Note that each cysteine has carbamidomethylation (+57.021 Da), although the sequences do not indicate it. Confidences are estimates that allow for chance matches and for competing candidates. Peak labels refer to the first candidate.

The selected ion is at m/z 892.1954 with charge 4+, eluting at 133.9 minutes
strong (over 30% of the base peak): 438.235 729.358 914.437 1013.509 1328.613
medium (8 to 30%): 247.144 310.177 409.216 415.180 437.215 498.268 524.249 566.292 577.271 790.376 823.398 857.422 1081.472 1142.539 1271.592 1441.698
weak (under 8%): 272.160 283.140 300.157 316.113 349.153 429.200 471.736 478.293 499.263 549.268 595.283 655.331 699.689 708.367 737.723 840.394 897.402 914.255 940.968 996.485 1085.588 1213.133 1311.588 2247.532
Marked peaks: 247.14 int VF; 272.16 a3; 300.16 b3; 310.18 y2; 316.11 int GEE; 349.15 int GQY; 415.18 int GEEV; 429.20 int ALDE; 437.22 b4; 438.24 y4; 524.25 b5; 549.27 y5-NH3; 566.29 y5; 577.27 b6-H2O; 595.28 b6; 708.37 b7; 729.36 y6; 823.40 b8; 840.39 y7-NH3; 857.42 y7; 897.40 y8-NH3; 914.44 y8; 996.49 y9-NH3; 1013.51 y9; 1081.47 b10; 1142.54 y10; 1271.59 y11; 1311.59 y12-NH3; 1328.61 y12; 1441.70 y13
Leading candidate: DAIHSALDEELARDDKVFVIGEEVGQYQGAYK
How sure: very strong, 99%
Chemical formula: C157H241N41O54
Precursor mass error: +4.3 ppm
Explained intensity: 83%
Bonds covered: 18 of 31
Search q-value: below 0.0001
Source protein: Pyruvate dehydrogenase E1 component subunit beta (LtaPh_2518000, A0A640KP99)
Stretches of unproven order: D1-I3, L11-V19, G29-A30, Y31-K32

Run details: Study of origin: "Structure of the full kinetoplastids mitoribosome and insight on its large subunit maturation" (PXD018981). Species listed for the study: Leishmania tarentolae and Trypanosoma cruzi cruzi. The digest was prepared with trypsin. Data acquired on Q Exactive.